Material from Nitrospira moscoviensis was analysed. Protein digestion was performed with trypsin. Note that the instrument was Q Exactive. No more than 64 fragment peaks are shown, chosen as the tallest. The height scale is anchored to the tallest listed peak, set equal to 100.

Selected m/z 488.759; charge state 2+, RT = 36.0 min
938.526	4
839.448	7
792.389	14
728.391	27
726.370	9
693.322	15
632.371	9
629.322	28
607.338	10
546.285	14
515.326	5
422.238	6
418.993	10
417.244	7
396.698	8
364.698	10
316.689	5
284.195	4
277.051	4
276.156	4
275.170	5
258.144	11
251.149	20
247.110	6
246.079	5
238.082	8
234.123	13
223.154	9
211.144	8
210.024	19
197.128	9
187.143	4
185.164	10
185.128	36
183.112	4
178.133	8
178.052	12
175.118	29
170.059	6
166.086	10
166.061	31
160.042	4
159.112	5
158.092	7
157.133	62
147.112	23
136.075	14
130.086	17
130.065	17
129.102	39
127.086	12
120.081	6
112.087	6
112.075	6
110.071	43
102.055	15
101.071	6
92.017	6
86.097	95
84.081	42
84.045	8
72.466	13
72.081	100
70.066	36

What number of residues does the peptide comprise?
It contains 8 residues.

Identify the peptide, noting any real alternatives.
ALVM[+15.9949]ELER
Match probability: 0.99

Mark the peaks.
ion	m/z
imm. V	72.08
imm. E-18	84.05
imm. L/I	86.10
imm. E	102.06
imm. R-17	112.09
a2	157.13
y1-17	158.09
y1	175.12
b2	185.13
b3	284.20
y6-64^2	364.70
y6^2	396.70
y3	417.24
y4	546.29
y5-64	629.32
y5	693.32
y6-64	728.39
y6	792.39

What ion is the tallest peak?
The peak at m/z 72.081 is imm. V: the immonium ion of valine.

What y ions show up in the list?
y1, y3, y4, y5 and y6.

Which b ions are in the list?
b2 and b3.

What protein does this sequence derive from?
2,3-bisphosphoglycerate-dependent phosphoglycerate mutase (gpmA, A0A0K2G771), residues 161 to 168.